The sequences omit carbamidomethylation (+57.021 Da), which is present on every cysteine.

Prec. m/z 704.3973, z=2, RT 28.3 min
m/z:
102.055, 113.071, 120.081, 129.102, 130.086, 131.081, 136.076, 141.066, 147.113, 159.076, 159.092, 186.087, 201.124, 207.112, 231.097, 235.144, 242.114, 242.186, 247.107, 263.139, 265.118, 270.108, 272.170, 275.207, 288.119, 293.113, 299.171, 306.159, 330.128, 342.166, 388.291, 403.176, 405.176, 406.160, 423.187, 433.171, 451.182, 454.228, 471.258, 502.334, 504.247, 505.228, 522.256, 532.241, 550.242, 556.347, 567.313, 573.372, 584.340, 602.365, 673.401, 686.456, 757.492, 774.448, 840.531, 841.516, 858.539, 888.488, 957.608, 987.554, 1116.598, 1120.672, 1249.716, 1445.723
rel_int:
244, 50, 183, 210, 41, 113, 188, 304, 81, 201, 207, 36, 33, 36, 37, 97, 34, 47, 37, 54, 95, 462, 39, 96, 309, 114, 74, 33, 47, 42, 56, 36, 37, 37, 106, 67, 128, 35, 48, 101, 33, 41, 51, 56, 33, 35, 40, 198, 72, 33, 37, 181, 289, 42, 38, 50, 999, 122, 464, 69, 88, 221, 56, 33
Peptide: GTEYVTAIANLKK, 99%
Mods: none
Chemical formula: C63H106N16O20
Share of listed intensity explained: 79%
Cleavages seen: 11 of 12
Measured neutral mass: 1406.780 Da
Termini: one end was not made by the enzyme
Residues the ladder does not order: G1-T2
Assigned peaks: imm. E = 102.06, y1-H2O+ = 129.10, y1-NH3+ = 130.09, a2+ = 131.08, imm. Y = 136.08, b2-H2O+ = 141.07, y1+ = 147.11, b2+ = 159.08, AN internal = 186.09, VT internal = 201.12, TE internal = 231.10, YV-CO internal = 235.14, LK internal = 242.19, YV internal = 263.14, EY-CO internal = 265.12, b3-H2O+ = 270.11, y2+ = 275.21, b3+ = 288.12, EY internal = 293.11, IAN internal = 299.17, y3+ = 388.29, a4+ = 423.19, b4-H2O+ = 433.17, b4+ = 451.18, y4+ = 502.33, b5-H2O+ = 532.24, y5-NH3+ = 556.35, y5+ = 573.37, y6+ = 686.46, y7+ = 757.49, y8-H2O+ = 840.53, y8-NH3+ = 841.52, y8+ = 858.54, y9+ = 957.61, y10+ = 1120.67, y11+ = 1249.72

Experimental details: Proteolysis was carried out with trypsin. Instrument | Orbitrap Exploris 480.